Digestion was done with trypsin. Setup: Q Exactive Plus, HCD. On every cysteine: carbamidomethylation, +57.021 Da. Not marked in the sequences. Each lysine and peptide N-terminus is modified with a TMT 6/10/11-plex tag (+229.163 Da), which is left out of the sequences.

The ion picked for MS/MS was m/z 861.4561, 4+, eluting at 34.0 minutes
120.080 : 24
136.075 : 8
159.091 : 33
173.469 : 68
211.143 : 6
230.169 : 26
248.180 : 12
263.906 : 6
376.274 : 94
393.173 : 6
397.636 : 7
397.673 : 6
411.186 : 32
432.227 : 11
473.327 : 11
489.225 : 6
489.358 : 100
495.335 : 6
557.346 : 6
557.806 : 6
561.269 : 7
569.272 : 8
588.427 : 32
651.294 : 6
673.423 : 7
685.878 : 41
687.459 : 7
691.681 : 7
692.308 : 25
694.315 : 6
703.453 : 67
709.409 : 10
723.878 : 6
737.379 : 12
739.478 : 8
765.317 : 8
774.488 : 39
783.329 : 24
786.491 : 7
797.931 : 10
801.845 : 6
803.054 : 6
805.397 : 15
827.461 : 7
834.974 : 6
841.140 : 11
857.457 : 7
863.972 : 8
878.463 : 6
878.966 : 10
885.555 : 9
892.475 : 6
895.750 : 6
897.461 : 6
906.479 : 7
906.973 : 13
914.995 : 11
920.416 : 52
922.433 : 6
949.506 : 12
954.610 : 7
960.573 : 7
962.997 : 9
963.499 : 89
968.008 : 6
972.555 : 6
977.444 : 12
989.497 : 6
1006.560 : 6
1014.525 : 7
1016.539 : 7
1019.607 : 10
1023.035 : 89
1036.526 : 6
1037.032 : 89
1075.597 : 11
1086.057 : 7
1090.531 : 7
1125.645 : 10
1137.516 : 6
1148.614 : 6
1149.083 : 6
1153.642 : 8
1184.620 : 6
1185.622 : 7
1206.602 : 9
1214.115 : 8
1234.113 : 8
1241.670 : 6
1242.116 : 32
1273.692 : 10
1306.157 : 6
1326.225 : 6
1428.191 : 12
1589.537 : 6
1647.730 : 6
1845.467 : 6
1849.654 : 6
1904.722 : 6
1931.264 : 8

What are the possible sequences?
  SDEMIN[+0.9840]GIINRPALGNFPPTDWADVLK: 0.99

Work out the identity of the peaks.
m/z 376.274: y1
m/z 489.358: y2
m/z 588.427: y3
m/z 703.453: y4
m/z 774.488: y5
m/z 960.573: y6
m/z 1075.597: y7
m/z 1273.692: y9
m/z 685.878: y10(2+)
m/z 432.227: b2
m/z 561.269: b3
m/z 692.308: b4
m/z 805.397: b5
m/z 920.416: b6
m/z 977.444: b7
m/z 1090.531: b8
m/z 737.379: b11(2+)
m/z 906.479: b15(2+)
m/z 963.499: b16(2+)
m/z 1037.032: b17(2+)
m/z 1184.620: b20(2+)
m/z 1242.116: b21(2+)
m/z 1428.191: b24(2+)
m/z 892.475: y14-18(2+)
m/z 897.461: b15-18(2+)
m/z 411.186: int PPTD
m/z 120.080: F immonium
m/z 159.091: W immonium
m/z 230.169: intact tag
m/z 906.973: b15(2+) iso1

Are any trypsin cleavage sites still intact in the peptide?
None.

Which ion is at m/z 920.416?
At m/z 920.416: b6, corresponding to the first 6 residues (SDEMIN), charge 1+.

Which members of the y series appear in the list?
y1, y2, y3, y4, y5, y6, y7, y9 and y10.